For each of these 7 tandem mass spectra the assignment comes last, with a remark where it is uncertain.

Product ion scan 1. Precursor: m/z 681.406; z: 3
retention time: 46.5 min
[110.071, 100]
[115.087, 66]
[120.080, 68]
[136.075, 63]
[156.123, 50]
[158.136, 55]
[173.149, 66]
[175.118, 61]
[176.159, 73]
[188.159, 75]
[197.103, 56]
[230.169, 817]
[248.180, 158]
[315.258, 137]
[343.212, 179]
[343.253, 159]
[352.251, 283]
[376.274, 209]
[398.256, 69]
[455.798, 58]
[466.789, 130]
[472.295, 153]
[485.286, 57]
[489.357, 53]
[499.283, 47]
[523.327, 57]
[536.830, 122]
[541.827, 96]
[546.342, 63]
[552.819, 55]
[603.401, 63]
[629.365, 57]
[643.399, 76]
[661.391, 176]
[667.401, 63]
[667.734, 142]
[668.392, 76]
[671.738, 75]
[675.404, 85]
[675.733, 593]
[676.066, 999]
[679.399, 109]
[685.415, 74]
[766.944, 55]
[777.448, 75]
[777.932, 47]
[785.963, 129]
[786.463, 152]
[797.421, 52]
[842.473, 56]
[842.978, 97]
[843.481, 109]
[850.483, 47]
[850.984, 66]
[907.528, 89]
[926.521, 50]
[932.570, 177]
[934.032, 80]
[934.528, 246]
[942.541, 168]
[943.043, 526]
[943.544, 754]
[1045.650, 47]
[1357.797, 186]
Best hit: none found
Measured neutral mass: 2041.196 Da

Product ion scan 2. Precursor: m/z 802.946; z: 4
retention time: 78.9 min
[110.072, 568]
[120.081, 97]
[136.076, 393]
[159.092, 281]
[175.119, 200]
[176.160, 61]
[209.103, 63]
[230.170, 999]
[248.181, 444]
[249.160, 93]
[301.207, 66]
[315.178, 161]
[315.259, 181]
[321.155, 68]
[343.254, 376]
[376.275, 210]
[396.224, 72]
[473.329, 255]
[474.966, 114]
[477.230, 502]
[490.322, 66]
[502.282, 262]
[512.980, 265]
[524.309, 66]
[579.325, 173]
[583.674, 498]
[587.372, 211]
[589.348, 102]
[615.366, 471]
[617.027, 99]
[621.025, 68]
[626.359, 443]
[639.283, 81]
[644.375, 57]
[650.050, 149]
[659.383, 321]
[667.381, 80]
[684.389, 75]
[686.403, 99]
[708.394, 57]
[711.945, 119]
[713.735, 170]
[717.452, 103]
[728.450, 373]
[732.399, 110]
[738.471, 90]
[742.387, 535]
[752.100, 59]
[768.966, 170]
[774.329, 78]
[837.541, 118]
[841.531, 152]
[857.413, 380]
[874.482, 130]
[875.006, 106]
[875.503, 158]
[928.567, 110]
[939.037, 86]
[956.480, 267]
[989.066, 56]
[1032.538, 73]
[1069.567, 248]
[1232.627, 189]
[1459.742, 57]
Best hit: (+229.16)-ASNLLLSHK(+229.16)NPDQVYLVDYGLAYR isolated at M+1 - confident
Calculated monoisotopic mass: 3206.7494 Da
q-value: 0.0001
Measured neutral mass: 3207.755 Da (M+1 peak)
Order taken from the database: S2-N3, H8-K9, P11-D12, G20-Y23
Fragment ions: {"Imm-H": 110.07, "Imm-Y": 136.08, "y1": 175.12, "tag ion": 230.17, "b1": 301.21, "y2-NH3": 321.16, "b9+++": 474.97, "b3": 502.28, "b10+++": 512.98, "b8-H2O++": 524.31, "y5": 579.33, "b12+++": 583.67, "a4": 587.37, "b4": 615.37, "b13+++": 626.36, "b14+++": 659.38, "int K(+229.16)NPD": 684.39, "b9++": 711.95, "b15+++": 713.74, "b5": 728.45, "y6": 742.39, "b10++": 768.97, "b6": 841.53, "y7": 857.41, "b12++": 875.01, "b12++ M+1": 875.50, "b7": 928.57, "b13++": 939.04, "y8": 956.48, "y9": 1069.57, "y10": 1232.63}

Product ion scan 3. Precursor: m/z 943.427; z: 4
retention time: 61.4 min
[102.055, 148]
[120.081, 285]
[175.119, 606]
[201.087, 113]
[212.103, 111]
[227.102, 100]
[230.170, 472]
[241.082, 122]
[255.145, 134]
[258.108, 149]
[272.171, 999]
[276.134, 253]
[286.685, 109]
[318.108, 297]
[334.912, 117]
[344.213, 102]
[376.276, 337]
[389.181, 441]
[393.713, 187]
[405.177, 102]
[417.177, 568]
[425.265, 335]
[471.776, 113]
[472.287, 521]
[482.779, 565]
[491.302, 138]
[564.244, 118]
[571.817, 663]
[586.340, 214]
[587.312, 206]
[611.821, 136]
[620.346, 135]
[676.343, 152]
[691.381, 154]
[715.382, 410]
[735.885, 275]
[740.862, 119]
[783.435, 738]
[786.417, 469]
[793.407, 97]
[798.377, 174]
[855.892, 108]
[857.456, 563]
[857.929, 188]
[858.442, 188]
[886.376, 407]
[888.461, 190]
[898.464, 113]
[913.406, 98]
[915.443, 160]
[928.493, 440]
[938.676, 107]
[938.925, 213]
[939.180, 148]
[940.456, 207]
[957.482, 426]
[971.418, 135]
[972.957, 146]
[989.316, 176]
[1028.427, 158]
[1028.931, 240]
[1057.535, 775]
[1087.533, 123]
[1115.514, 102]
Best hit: (+229.16)-FK(+229.16)DDEEEEDDDDDEN(+0.98)GVGDAELQEQLRR isolated at M+1 - fairly confident
Calculated monoisotopic mass: 3768.6764 Da
Measured neutral mass: 3769.679 Da (M+1 peak)
Order taken from the database: F1-D3, G16-D19, A20-E21, L22-E24, Q25-R27
Fragment ions: {"Imm-E": 102.06, "Imm-F": 120.08, "y1": 175.12, "tag ion": 230.17, "y4++": 286.69, "b3++": 425.27, "y7++": 471.78, "b4++": 482.78, "y9++": 571.82, "b6++": 611.82, "b7++": 676.34, "y13++": 735.89, "b8++": 740.86, "y14++": 793.41, "b9++": 798.38, "b10++": 855.89, "y15++": 857.93, "b11++": 913.41, "y16++": 915.44, "p-H2O++++": 938.68, "p-NH3++++": 938.93, "p-NH3++++ M+1": 939.18, "y17++": 972.96, "b13++": 1028.43, "b13++ M+1": 1028.93}

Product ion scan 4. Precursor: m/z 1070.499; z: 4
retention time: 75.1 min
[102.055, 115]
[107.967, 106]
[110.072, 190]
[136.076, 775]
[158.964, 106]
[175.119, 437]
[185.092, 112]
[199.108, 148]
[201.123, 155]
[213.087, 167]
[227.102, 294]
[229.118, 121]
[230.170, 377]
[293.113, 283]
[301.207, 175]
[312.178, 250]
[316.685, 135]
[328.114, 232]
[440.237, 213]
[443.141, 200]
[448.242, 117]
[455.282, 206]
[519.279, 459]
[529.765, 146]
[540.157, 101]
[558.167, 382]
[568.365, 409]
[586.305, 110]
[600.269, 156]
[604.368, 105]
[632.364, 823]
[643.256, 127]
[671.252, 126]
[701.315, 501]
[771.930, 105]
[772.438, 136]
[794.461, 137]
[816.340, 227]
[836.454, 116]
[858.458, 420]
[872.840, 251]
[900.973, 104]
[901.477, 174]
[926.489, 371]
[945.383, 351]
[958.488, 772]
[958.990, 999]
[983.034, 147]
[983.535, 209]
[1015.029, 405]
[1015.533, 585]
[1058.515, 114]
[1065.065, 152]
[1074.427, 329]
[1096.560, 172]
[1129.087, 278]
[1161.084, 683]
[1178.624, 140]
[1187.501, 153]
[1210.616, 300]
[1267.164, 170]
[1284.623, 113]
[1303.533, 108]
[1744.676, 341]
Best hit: (+229.16)-AM(+15.99)ALPEPTEK(+229.16)EEDIYEVLPDDDDLEEDTC(+57.02)GAHR isolated at M+2 - confident
Calculated monoisotopic mass: 4275.9717 Da
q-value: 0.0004
Measured neutral mass: 4277.967 Da (M+2 peak)
Order taken from the database: P5-E6, P7-K10, P19-D23, G30-A31
Fragment ions: {"Imm-E": 102.06, "Imm-H": 110.07, "Imm-Y": 136.08, "y1": 175.12, "int PD-CO": 185.09, "int PT": 199.11, "int DI-CO": 201.12, "int PD": 213.09, "int PE": 227.10, "int DI": 229.12, "tag ion": 230.17, "int YE": 293.11, "b1": 301.21, "y2": 312.18, "int PDD": 328.11, "y4": 440.24, "int PDDD": 443.14, "b2": 448.24, "b3-CH4SO": 455.28, "b3": 519.28, "int PDDDD": 558.17, "b4-CH4SO": 568.37, "y5": 600.27, "a4": 604.37, "b4": 632.36, "y11-NH3++": 643.26, "int PDDDDL": 671.25, "y6": 701.32, "b10++": 771.93, "b10++ M+1": 772.44, "b6-CH4SO": 794.46, "y7": 816.34, "b11++": 836.45, "b6": 858.46, "y15++": 872.84, "b12++": 900.97, "b12++ M+1": 901.48, "y8": 945.38, "b13++": 958.49, "b13++ M+1": 958.99, "b14++": 1015.03, "b14++ M+1": 1015.53, "y9": 1074.43, "b15++": 1096.56, "b16++": 1161.08, "y10": 1187.50, "b17++": 1210.62, "b18++": 1267.16, "y22++": 1303.53, "y15": 1744.68}

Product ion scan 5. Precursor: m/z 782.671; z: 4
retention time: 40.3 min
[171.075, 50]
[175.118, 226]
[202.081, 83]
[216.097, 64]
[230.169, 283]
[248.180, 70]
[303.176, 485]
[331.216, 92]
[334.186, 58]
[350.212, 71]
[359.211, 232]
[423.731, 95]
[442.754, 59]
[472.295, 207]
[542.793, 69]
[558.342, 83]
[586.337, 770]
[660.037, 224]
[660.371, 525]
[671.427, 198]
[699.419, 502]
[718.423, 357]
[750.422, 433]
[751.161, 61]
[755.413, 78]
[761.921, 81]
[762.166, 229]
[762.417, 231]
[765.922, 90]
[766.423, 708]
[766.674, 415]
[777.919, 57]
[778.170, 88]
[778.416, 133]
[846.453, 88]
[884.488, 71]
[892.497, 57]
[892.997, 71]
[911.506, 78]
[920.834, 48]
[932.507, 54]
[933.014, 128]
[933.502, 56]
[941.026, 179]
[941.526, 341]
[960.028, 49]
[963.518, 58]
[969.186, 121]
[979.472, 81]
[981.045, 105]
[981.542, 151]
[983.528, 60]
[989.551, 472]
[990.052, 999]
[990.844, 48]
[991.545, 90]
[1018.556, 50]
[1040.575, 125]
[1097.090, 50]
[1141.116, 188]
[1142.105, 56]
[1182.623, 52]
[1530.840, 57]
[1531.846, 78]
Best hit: (+229.16)-ELNIM(+15.99)SNTPPPRPPK(+229.16)PSYLSEQR isolated at M+2 - tentative / (+229.16)-ELNIM(+15.99)SN(+0.98)TPPPRPPK(+229.16)PSYLSEQR isolated at M+1 - tentative
Measured neutral mass: 3126.655 Da (M+2 peak)
Fragment ions under the best match: {"y1": 175.12, "int SN": 202.08, "int NT": 216.10, "tag ion": 230.17, "y2": 303.18, "a1": 331.22, "b1": 359.21, "b2": 472.30, "a3": 558.34, "b3": 586.34, "y15+++": 660.04, "y15+++ M+1": 660.37, "a4": 671.43, "b4": 699.42, "y11++": 765.92, "y11++ M+1": 766.42, "p-NH3++++": 777.92, "p-NH3++++ M+1": 778.17, "p-NH3++++ M+2": 778.42, "b5": 846.45, "y13++": 892.50, "y13++ M+1": 893.00, "y14-NH3++": 932.51, "y14-NH3++ M+1": 933.01, "y14++": 941.03, "y14++ M+1": 941.53, "y8": 979.47, "y15-NH3++": 981.05, "y15-NH3++ M+1": 981.54, "b7-CH4SO": 983.53, "y15++": 989.55, "y15++ M+1": 990.05, "y17++": 1097.09, "y11": 1530.84, "y11 M+1": 1531.85}

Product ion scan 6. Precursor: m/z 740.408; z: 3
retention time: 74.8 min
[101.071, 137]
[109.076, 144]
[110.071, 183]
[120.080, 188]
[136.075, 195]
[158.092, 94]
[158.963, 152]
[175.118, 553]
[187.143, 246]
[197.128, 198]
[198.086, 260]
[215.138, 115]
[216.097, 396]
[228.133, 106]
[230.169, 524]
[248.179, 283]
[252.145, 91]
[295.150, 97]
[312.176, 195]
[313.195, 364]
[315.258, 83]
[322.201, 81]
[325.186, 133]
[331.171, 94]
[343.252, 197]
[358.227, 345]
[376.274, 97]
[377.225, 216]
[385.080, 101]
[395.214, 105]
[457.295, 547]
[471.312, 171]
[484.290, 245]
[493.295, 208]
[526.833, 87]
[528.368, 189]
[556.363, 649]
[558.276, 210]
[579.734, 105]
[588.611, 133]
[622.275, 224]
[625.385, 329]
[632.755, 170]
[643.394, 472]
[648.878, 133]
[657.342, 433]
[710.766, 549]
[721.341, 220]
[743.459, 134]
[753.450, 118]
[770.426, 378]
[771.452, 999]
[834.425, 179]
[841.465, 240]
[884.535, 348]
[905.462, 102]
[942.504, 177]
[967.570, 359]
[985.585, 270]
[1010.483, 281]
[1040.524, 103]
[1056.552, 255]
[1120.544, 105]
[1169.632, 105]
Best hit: (+229.16)-LNVSQLTINTAIVYM(+15.99)HR isolated at M+1 - confident
Calculated monoisotopic mass: 2217.2143 Da
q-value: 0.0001
Measured neutral mass: 2218.202 Da (M+1 peak)
Order taken from the database: N9-T10, Y14-M15
Fragment ions: {"Imm-Q": 101.07, "Imm-H": 110.07, "Imm-Y": 136.08, "y1-NH3": 158.09, "y1": 175.12, "int LT-CO": 187.14, "int LT-H2O": 197.13, "int SQ-H2O": 198.09, "int LT": 215.14, "int SQ": 216.10, "int IN": 228.13, "tag ion": 230.17, "y2-NH3": 295.15, "y2": 312.18, "a1": 315.26, "b1": 343.25, "y3-CH4SO": 395.21, "b2": 457.30, "a3": 528.37, "b3": 556.36, "y4-CH4SO": 558.28, "y4": 622.28, "b4-H2O": 625.39, "b4": 643.39, "y5-CH4SO": 657.34, "y5": 721.34, "a5": 743.46, "y6-CH4SO": 770.43, "b5": 771.45, "y6": 834.43, "y7-CH4SO": 841.47, "b6": 884.54, "y7": 905.46, "b7-H2O": 967.57, "b7": 985.59, "y9-CH4SO": 1056.55, "y9": 1120.54, "y10-CH4SO": 1169.63}

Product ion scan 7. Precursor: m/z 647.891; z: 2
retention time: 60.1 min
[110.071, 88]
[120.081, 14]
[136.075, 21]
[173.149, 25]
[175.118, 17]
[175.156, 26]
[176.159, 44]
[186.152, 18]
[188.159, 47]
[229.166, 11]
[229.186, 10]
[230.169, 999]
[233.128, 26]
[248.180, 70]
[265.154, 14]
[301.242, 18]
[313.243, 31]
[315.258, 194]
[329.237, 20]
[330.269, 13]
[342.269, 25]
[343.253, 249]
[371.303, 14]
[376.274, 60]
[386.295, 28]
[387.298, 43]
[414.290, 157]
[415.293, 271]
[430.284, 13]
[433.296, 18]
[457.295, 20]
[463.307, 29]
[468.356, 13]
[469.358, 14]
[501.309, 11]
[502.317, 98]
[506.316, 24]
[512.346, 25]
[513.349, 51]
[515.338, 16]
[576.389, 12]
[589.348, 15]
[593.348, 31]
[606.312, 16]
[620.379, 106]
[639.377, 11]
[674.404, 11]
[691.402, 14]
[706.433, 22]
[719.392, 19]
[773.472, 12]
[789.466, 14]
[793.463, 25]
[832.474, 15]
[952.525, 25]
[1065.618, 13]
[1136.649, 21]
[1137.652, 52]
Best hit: (+229.16)-VM(+31.99)NLISK(+229.16) - tentative
Measured neutral mass: 1293.767 Da
Fragment ions: {"tag ion": 230.17, "a1": 301.24, "b1": 329.24, "y1": 376.27, "y2": 463.31, "y3": 576.39, "b3": 606.31, "p-NH3++": 639.38, "a4": 691.40, "b4": 719.39, "b5": 832.47}

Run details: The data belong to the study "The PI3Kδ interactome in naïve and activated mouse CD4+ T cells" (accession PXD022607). This sample is of Mus musculus origin. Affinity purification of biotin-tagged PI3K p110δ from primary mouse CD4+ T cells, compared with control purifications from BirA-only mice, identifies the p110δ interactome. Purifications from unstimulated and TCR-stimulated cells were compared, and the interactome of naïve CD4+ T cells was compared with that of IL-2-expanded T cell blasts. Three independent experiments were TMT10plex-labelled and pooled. The enzyme used for digestion was trypsin. Fragmentation was carried out by HCD, with Q Exactive Plus as the instrument.